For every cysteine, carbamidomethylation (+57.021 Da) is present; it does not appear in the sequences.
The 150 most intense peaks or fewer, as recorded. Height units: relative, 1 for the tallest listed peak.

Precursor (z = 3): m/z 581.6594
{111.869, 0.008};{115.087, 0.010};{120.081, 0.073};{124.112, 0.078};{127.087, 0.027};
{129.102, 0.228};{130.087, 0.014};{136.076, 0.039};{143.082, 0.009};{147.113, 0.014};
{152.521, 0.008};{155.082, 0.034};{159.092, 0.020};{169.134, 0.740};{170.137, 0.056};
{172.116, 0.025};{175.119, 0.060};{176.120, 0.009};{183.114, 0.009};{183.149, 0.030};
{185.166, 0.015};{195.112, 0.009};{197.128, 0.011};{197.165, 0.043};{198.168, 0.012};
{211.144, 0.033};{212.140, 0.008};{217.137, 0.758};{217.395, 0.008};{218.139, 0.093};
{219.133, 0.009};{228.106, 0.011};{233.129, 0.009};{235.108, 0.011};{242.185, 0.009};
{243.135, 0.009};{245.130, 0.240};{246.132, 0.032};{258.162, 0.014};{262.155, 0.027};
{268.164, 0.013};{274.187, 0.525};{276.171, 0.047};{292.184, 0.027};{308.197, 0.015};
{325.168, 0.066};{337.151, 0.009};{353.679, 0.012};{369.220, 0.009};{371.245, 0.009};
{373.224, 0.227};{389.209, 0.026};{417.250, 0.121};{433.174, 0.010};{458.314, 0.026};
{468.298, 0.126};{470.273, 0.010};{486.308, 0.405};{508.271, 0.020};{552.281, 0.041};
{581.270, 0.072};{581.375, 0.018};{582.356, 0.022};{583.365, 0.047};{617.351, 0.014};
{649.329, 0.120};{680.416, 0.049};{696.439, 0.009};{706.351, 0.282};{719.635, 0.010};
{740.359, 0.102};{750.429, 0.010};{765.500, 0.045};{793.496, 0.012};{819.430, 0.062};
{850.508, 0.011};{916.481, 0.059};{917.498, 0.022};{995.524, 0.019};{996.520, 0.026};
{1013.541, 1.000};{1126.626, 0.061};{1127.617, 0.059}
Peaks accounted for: 175.119 = y1 +R; 274.187 = y2 +V; 389.209 = y3 +D; 195.112 = y3^2+; 552.281 = y4 +Y; 649.329 = y5 +P; 325.168 = y5^2+; 706.351 = y6 +G; 353.679 = y6^2+; 819.430 = y7 +L; 916.481 = y8 +P; 1013.541 = y9 +P; 1126.626 = y10 +L; 245.130 = b2 +IM; 617.351 = b5 +PFK; 995.524 = y9-18; 996.520 = y9-17; 217.137 = a2; 127.087 = int. GP-28; 155.082 = int. GP; 183.149 = int. LP-28; 211.144 = int. LP; 242.185 = int. KL; 268.164 = int. PLG; 276.171 = int. FK; 308.197 = int. LPP; 373.224 = int. PFK; 433.174 = int. GPYD; 486.308 = int. PFKL; 680.416 = int. PFKLPP; 120.081 = F immonium; 136.076 = Y immonium; 218.139 = a2 13C; 246.132 = b2 13C
Rank 1: IMPFKLPPLGPYDVR, 0.99
Modified residues: none; Calculated monoisotopic mass: 1741.9589 Da; Mass error: -1.5 ppm; Backbone bonds with an ion: 11 of 14; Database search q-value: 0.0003; From protein: Enoyl reductase (ER) domain-containing protein (LOC100834423, I1I971); Residues: 27-41; Stretches of unproven order: I1-M2, P3-K5

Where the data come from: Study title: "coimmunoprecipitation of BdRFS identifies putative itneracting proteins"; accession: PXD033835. Organism of origin: Brachypodium distachyon. Conditions of this sample: material: leaf; health: healthy; extract: co-immunoprecipitation eluate, in-gel trypsin digest. Digestion protease: trypsin. Run on Q Exactive HF. The software merged each recognised isotope cluster into one peak at charge 1.